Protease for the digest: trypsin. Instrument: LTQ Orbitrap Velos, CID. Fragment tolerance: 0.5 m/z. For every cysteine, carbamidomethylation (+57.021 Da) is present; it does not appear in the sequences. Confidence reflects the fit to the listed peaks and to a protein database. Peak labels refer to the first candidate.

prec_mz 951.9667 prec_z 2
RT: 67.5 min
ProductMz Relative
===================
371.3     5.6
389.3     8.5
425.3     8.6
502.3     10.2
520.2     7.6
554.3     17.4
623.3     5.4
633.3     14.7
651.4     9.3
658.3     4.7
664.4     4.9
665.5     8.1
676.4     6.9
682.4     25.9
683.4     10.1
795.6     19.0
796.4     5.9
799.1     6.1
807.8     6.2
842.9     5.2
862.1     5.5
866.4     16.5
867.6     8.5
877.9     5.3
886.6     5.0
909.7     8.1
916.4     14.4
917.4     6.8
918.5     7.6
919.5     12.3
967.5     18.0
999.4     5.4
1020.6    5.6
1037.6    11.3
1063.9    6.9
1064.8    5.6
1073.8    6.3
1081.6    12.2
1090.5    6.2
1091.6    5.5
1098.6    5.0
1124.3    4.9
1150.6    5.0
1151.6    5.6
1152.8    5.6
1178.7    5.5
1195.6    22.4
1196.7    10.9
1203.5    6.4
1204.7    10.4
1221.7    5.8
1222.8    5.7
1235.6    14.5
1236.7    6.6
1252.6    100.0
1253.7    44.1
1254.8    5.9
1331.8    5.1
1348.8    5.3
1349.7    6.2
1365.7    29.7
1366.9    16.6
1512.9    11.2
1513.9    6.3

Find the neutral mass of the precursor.
1901.919 Da, calculated as (m/z − 1.00728) × 2.

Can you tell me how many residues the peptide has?
17 residues in total.

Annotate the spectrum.
425.3  y(3) +MFK
554.3  y(4) +E
682.4  y(5) +Q
795.6  y(6) +I
866.4  y(7) +A
967.5  y(8) +T
1081.6  y(9) +N
1195.6  y(10) +N
1252.6  y(11) +G
1365.7  y(12) +I
1512.9  y(13) +F
886.6  y(16)++ +SAT
651.4  b(6)
1037.6  b(10)
1221.7  b(12) +AI
1349.7  b(13) +Q
664.4  y(5)-H2O
1235.6  y(11)-NH3
1348.8  y(12)-NH3
520.2  b(5)-H2O
633.3  b(6)-H2O
918.5  b(9)-H2O
919.5  b(9)-NH3
1020.6  b(10)-NH3
1090.5  b(11)-H2O
1204.7  b(12)-NH3
1331.8  b(13)-H2O
796.4  y(6) isotope
867.6  y(7) isotope
1196.7  y(10) isotope
1236.7  y(11)-NH3 isotope
1253.7  y(11) isotope
1366.9  y(12) isotope
1513.9  y(13) isotope

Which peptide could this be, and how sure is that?
MSATFIGNNTAIQEMFK
Conf.: 99%

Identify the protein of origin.
Tubulin beta chain (TUBB, P12457), residues 360 to 376 (shared; other genes: 1).

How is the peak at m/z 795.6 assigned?
m/z 795.6 is due to y(6), that is, the last 6 residues (IQEMFK), charge 1+.

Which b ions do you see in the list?
b6, b10, b12 and b13.